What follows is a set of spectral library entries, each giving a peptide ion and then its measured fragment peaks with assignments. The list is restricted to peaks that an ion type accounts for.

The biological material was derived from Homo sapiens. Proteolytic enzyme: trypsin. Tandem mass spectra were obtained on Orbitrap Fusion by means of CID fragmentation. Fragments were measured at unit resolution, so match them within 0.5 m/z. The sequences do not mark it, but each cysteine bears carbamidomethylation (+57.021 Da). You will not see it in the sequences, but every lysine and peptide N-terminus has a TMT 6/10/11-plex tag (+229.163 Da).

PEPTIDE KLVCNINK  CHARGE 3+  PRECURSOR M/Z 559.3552
294.33, 14 <b1++>
350.76, 32 <b2++ or y4-NH3++>
376.37, 18 <y1>
400.34, 40 <b3++>
480.54, 22 <b4++>
488.95, 7 <y6++>
490.32, 47 <y2>
537.66, 100 <b5++>
553.64, 26 <p-H2O+++>
594.03, 31 <b6++>
603.34, 14 <y3>
651.26, 38 <b7++>
717.42, 14 <y4>
877.30, 20 <y5>
976.60, 7 <y6>
How sure: near certain